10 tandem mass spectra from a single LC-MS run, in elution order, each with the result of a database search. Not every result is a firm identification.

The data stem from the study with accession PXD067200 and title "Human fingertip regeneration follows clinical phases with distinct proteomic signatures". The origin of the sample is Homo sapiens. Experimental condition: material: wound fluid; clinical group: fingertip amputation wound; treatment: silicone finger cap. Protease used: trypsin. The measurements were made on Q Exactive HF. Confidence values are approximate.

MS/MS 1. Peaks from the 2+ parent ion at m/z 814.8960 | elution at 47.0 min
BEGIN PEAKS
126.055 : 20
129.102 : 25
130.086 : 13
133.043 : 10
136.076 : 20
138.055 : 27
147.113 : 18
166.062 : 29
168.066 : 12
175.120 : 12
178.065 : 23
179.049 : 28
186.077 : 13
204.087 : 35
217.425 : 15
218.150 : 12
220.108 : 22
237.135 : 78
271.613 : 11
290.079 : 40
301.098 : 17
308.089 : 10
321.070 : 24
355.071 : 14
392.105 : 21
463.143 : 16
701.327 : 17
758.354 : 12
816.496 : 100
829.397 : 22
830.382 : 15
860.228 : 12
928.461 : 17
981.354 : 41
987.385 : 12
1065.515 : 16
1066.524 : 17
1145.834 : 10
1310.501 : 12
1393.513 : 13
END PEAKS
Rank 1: YSAELHVAHW(ox)NSAK (prob. 25%); YSAELHVAH(ox)WNSAK (prob. 10%); other (prob. 65%)
Annotated peaks (best match):
BEGIN PEAKS
126.055 : 20 (?)
129.102 : 25 (y1-H2O)
130.086 : 13 (y1-NH3)
133.043 : 10 (?)
136.076 : 20 (imm. Y)
138.055 : 27 (?)
147.113 : 18 (y1)
166.062 : 29 (?)
168.066 : 12 (?)
175.120 : 12 (?)
178.065 : 23 (?)
179.049 : 28 (?)
186.077 : 13 (?)
204.087 : 35 (?)
217.425 : 15 (?)
218.150 : 12 (y2)
220.108 : 22 (?)
237.135 : 78 (?)
271.613 : 11 (?)
290.079 : 40 (?)
301.098 : 17 (?)
308.089 : 10 (?)
321.070 : 24 (?)
355.071 : 14 (?)
392.105 : 21 (?)
463.143 : 16 (?)
701.327 : 17 (b6)
758.354 : 12 (y6)
816.496 : 100 (?)
829.397 : 22 (y7)
830.382 : 15 (?)
860.228 : 12 (?)
928.461 : 17 (y8)
981.354 : 41 (?)
987.385 : 12 (?)
1065.515 : 16 (y9)
1066.524 : 17 (y9 isotope)
1145.834 : 10 (?)
1310.501 : 12 (?)
1393.513 : 13 (?)
END PEAKS

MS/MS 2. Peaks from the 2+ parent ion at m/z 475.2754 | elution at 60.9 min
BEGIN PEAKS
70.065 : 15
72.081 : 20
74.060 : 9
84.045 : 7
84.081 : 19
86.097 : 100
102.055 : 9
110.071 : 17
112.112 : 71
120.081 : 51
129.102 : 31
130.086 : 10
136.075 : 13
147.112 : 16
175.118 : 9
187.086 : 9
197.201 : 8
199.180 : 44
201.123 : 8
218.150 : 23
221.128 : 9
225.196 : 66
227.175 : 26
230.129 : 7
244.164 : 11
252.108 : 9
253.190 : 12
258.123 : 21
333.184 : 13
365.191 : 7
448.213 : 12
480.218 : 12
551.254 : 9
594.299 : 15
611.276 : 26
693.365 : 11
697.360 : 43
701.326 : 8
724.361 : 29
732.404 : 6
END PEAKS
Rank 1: unknown

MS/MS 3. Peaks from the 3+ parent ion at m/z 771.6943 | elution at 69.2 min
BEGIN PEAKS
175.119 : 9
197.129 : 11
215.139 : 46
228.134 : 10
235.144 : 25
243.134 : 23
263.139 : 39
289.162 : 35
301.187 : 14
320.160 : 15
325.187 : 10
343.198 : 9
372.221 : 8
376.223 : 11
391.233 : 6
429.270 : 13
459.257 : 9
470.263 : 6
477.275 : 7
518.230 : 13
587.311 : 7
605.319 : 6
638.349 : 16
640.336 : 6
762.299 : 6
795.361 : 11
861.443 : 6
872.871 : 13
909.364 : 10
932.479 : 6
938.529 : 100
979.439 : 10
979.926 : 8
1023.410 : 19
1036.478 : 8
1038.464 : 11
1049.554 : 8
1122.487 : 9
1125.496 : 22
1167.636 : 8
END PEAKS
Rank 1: EIINVGH(cam)SFHVNFEDNDNR (prob. 35%); EIINVGHSFH(cam)VNFEDNDNR (prob. 35%); other (prob. 30%)
Annotated peaks (best match):
BEGIN PEAKS
175.119 : 9 (y1)
197.129 : 11 (?)
215.139 : 46 (a2)
228.134 : 10 (?)
235.144 : 25 (?)
243.134 : 23 (b2)
263.139 : 39 (?)
289.162 : 35 (y2)
301.187 : 14 (?)
320.160 : 15 (?)
325.187 : 10 (?)
343.198 : 9 (?)
372.221 : 8 (?)
376.223 : 11 (?)
391.233 : 6 (?)
429.270 : 13 (?)
459.257 : 9 (?)
470.263 : 6 (b4)
477.275 : 7 (?)
518.230 : 13 (y4)
587.311 : 7 (?)
605.319 : 6 (?)
638.349 : 16 (?)
640.336 : 6 (?)
762.299 : 6 (y6)
795.361 : 11 (?)
861.443 : 6 (?)
872.871 : 13 (y14 2+)
909.364 : 10 (y7)
932.479 : 6 (?)
938.529 : 100 (?)
979.439 : 10 (y16 2+)
979.926 : 8 (?)
1023.410 : 19 (y8)
1036.478 : 8 (?)
1038.464 : 11 (?)
1049.554 : 8 (?)
1122.487 : 9 (y9)
1125.496 : 22 (?)
1167.636 : 8 (?)
END PEAKS

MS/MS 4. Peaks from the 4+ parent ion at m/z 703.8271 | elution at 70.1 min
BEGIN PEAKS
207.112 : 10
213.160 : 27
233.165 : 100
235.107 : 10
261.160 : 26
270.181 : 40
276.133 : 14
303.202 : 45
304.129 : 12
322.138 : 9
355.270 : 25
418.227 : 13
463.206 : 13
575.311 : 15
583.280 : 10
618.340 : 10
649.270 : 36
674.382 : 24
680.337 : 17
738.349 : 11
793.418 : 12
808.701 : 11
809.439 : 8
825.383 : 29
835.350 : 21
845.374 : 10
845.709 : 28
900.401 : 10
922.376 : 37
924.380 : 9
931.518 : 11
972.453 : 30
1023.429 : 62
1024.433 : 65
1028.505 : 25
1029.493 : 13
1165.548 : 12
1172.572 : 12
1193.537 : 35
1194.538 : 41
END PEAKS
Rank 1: LFQFHFHW(ox)GSTNEHGSEHTVDGVK (prob. 20%); LFQFHFH(ox)WGSTNEHGSEHTVDGVK (prob. 10%); LFQFH(ox)FHWGSTNEHGSEHTVDGVK (prob. 10%); other (prob. 60%)
Annotated peaks (best match):
BEGIN PEAKS
207.112 : 10 (?)
213.160 : 27 (?)
233.165 : 100 (a2)
235.107 : 10 (?)
261.160 : 26 (b2)
270.181 : 40 (?)
276.133 : 14 (?)
303.202 : 45 (y3)
304.129 : 12 (?)
322.138 : 9 (?)
355.270 : 25 (?)
418.227 : 13 (y4)
463.206 : 13 (?)
575.311 : 15 (?)
583.280 : 10 (y11 2+)
618.340 : 10 (y6)
649.270 : 36 (?)
674.382 : 24 (?)
680.337 : 17 (?)
738.349 : 11 (?)
793.418 : 12 (?)
808.701 : 11 (y21 3+)
809.439 : 8 (?)
825.383 : 29 (?)
835.350 : 21 (?)
845.374 : 10 (?)
845.709 : 28 (?)
900.401 : 10 (y23 3+)
922.376 : 37 (?)
924.380 : 9 (?)
931.518 : 11 (?)
972.453 : 30 (?)
1023.429 : 62 (?)
1024.433 : 65 (?)
1028.505 : 25 (y10)
1029.493 : 13 (?)
1165.548 : 12 (y11)
1172.572 : 12 (?)
1193.537 : 35 (?)
1194.538 : 41 (?)
END PEAKS

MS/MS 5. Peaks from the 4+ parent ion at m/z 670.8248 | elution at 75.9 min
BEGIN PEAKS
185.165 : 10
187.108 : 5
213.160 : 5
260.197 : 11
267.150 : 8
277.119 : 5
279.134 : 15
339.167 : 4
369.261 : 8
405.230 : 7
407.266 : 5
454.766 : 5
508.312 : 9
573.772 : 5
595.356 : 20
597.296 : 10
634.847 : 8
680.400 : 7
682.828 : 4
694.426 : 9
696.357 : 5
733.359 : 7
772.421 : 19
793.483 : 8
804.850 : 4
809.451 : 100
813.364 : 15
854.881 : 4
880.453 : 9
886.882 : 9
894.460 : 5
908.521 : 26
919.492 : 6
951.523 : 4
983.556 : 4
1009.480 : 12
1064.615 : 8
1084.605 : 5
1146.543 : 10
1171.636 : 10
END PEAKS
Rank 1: none found

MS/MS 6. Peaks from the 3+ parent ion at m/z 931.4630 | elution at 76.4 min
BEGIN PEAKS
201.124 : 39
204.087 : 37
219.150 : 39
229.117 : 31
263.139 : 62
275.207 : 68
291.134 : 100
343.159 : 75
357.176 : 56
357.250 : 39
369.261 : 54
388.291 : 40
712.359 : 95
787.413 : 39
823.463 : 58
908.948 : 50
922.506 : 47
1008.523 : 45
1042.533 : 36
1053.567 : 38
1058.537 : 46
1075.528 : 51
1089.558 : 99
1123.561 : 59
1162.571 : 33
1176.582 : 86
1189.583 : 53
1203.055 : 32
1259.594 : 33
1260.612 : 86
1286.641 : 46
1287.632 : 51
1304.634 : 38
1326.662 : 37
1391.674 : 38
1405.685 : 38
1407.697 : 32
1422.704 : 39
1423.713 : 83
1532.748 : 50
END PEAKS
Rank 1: LVRPE(me)VDVMC(cam)TAFHDNEETFLKK (prob. 25%); LVRPEVD(me)VMC(cam)TAFHDNEETFLKK (prob. 10%); other (prob. 65%)
Annotated peaks (best match):
BEGIN PEAKS
201.124 : 39 (?)
204.087 : 37 (?)
219.150 : 39 (?)
229.117 : 31 (?)
263.139 : 62 (?)
275.207 : 68 (y2)
291.134 : 100 (?)
343.159 : 75 (?)
357.176 : 56 (?)
357.250 : 39 (?)
369.261 : 54 (b3)
388.291 : 40 (y3)
712.359 : 95 (?)
787.413 : 39 (?)
823.463 : 58 (b7)
908.948 : 50 (?)
922.506 : 47 (?)
1008.523 : 45 (y8)
1042.533 : 36 (?)
1053.567 : 38 (b9)
1058.537 : 46 (?)
1075.528 : 51 (?)
1089.558 : 99 (?)
1123.561 : 59 (y9)
1162.571 : 33 (?)
1176.582 : 86 (?)
1189.583 : 53 (?)
1203.055 : 32 (b20 2+)
1259.594 : 33 (b21 2+)
1260.612 : 86 (y10)
1286.641 : 46 (?)
1287.632 : 51 (?)
1304.634 : 38 (?)
1326.662 : 37 (?)
1391.674 : 38 (?)
1405.685 : 38 (?)
1407.697 : 32 (y11)
1422.704 : 39 (?)
1423.713 : 83 (?)
1532.748 : 50 (b13)
END PEAKS

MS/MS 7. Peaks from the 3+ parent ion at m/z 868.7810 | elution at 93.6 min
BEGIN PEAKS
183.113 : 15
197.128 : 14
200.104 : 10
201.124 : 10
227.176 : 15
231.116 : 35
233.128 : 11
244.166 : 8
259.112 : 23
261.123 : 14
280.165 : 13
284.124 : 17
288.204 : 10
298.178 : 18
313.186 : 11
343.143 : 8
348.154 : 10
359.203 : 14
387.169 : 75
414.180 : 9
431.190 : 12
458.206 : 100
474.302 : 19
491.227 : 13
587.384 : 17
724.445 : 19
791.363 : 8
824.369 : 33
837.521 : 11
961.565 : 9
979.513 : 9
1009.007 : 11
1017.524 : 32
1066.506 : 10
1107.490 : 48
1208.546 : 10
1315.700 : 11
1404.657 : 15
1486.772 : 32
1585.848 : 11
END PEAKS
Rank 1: (+26)-TMQALPYSTVGNSNNYLHLSVLR (prob. 85%); other (prob. 15%)
Calculated mass: 2603.3166 Da
Explained intensity: 63%
Residues the ladder does not order: T1-M2, P6-T9, G11-N12, S13-Y16, S20-V21, L22-R23
Annotated peaks:
BEGIN PEAKS
183.113 : 15 (internal TV-H2O)
197.128 : 14 (?)
200.104 : 10 (internal QA)
201.124 : 10 (internal TV)
227.176 : 15 (?)
231.116 : 35 (a2)
233.128 : 11 (internal PY-CO)
244.166 : 8 (?)
259.112 : 23 (b2)
261.123 : 14 (internal PY)
280.165 : 13 (?)
284.124 : 17 (?)
288.204 : 10 (y2)
298.178 : 18 (?)
313.186 : 11 (internal QAL)
343.143 : 8 (?)
348.154 : 10 (internal PYS)
359.203 : 14 (?)
387.169 : 75 (b3)
414.180 : 9 (?)
431.190 : 12 (?)
458.206 : 100 (b4)
474.302 : 19 (y4)
491.227 : 13 (?)
587.384 : 17 (y5)
724.445 : 19 (y6)
791.363 : 8 (?)
824.369 : 33 (?)
837.521 : 11 (y7)
961.565 : 9 (?)
979.513 : 9 (?)
1009.007 : 11 (y18-NH3 2+)
1017.524 : 32 (y18 2+)
1066.506 : 10 (?)
1107.490 : 48 (?)
1208.546 : 10 (?)
1315.700 : 11 (y11)
1404.657 : 15 (?)
1486.772 : 32 (y13)
1585.848 : 11 (y14)
END PEAKS

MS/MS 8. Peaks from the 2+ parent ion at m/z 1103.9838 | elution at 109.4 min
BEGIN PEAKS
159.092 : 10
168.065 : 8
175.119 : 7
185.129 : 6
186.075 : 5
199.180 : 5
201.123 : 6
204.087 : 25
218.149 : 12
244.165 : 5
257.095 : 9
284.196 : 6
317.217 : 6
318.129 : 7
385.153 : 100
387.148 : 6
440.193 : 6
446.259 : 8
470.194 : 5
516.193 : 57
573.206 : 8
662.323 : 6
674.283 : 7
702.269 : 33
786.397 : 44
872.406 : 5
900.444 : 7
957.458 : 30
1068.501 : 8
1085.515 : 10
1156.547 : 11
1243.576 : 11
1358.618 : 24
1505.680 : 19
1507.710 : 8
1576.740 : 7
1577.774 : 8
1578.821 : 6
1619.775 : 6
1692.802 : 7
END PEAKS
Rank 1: C(pyrocam)IQMWFDSAQGNPNEEVAK (prob. 75%); other (prob. 25%)
Annotated peaks:
BEGIN PEAKS
159.092 : 10 (imm. W)
168.065 : 8 (?)
175.119 : 7 (?)
185.129 : 6 (?)
186.075 : 5 (?)
199.180 : 5 (?)
201.123 : 6 (y2-NH3)
204.087 : 25 (?)
218.149 : 12 (y2)
244.165 : 5 (?)
257.095 : 9 (b2)
284.196 : 6 (?)
317.217 : 6 (y3)
318.129 : 7 (internal MW)
385.153 : 100 (b3)
387.148 : 6 (?)
440.193 : 6 (?)
446.259 : 8 (y4)
470.194 : 5 (?)
516.193 : 57 (b4)
573.206 : 8 (?)
662.323 : 6 (?)
674.283 : 7 (?)
702.269 : 33 (b5)
786.397 : 44 (y7)
872.406 : 5 (?)
900.444 : 7 (y8)
957.458 : 30 (y9)
1068.501 : 8 (y10-NH3)
1085.515 : 10 (y10)
1156.547 : 11 (y11)
1243.576 : 11 (y12)
1358.618 : 24 (y13)
1505.680 : 19 (y14)
1507.710 : 8 (?)
1576.740 : 7 (?)
1577.774 : 8 (?)
1578.821 : 6 (?)
1619.775 : 6 (?)
1692.802 : 7 (?)
END PEAKS

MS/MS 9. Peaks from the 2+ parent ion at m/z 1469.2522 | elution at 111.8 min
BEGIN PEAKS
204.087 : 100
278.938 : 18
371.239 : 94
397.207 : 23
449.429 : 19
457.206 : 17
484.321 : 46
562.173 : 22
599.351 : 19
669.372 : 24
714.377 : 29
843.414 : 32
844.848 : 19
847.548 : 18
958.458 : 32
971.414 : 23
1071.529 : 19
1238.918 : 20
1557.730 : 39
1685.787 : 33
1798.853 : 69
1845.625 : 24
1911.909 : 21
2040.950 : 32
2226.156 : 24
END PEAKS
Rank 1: GQAGLQRALEILQEEDLIDEDDIPVR as its M+2 isotope (prob. 50%); GQ(deam)AGLQRALEILQEEDLIDEDDIPVR as its M+1 isotope (prob. 20%); GQAGLQ(deam)RALEILQEEDLIDEDDIPVR as its M+1 isotope (prob. 15%)
Annotated peaks (best match):
BEGIN PEAKS
204.087 : 100 (?)
278.938 : 18 (?)
371.239 : 94 (y3)
397.207 : 23 (?)
449.429 : 19 (?)
457.206 : 17 (?)
484.321 : 46 (y4)
562.173 : 22 (?)
599.351 : 19 (y5)
669.372 : 24 (?)
714.377 : 29 (y6)
843.414 : 32 (y7)
844.848 : 19 (?)
847.548 : 18 (?)
958.458 : 32 (y8)
971.414 : 23 (?)
1071.529 : 19 (y9)
1238.918 : 20 (?)
1557.730 : 39 (y13)
1685.787 : 33 (y14)
1798.853 : 69 (y15)
1845.625 : 24 (?)
1911.909 : 21 (?)
2040.950 : 32 (?)
2226.156 : 24 (?)
END PEAKS

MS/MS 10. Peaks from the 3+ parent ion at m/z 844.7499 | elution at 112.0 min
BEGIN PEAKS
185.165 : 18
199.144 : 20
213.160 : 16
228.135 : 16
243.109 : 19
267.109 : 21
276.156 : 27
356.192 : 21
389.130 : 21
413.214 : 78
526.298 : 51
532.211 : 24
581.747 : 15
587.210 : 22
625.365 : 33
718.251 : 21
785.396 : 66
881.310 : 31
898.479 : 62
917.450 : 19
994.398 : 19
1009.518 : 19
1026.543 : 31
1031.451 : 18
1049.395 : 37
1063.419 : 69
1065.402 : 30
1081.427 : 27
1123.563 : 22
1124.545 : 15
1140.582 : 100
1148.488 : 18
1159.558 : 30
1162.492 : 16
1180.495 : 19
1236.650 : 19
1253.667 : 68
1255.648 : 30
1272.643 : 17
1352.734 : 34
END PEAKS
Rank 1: MPC(cam)AE(me)DYLSVVLNQLC(cam)VLHEK (prob. 60%); MPC(cam)AED(me)YLSVVLNQLC(cam)VLHEK (prob. 25%); other (prob. 15%)
Annotated peaks (best match):
BEGIN PEAKS
185.165 : 18 (internal VL-CO)
199.144 : 20 (internal VV)
213.160 : 16 (internal VL)
228.135 : 16 (internal LN)
243.109 : 19 (internal NQ)
267.109 : 21 (internal HE)
276.156 : 27 (y2)
356.192 : 21 (internal LNQ)
389.130 : 21 (b3)
413.214 : 78 (y3)
526.298 : 51 (y4)
532.211 : 24 (?)
581.747 : 15 (?)
587.210 : 22 (internal PC(cam)AE(me)D)
625.365 : 33 (y5)
718.251 : 21 (b6)
785.396 : 66 (y6)
881.310 : 31 (b7)
898.479 : 62 (y7)
917.450 : 19 (?)
994.398 : 19 (b8)
1009.518 : 19 (y8-NH3)
1026.543 : 31 (y8)
1031.451 : 18 (?)
1049.395 : 37 (?)
1063.419 : 69 (b9-H2O)
1065.402 : 30 (?)
1081.427 : 27 (b9)
1123.563 : 22 (y9-NH3)
1124.545 : 15 (?)
1140.582 : 100 (y9)
1148.488 : 18 (?)
1159.558 : 30 (?)
1162.492 : 16 (b10-H2O)
1180.495 : 19 (b10)
1236.650 : 19 (?)
1253.667 : 68 (y10)
1255.648 : 30 (?)
1272.643 : 17 (?)
1352.734 : 34 (y11)
END PEAKS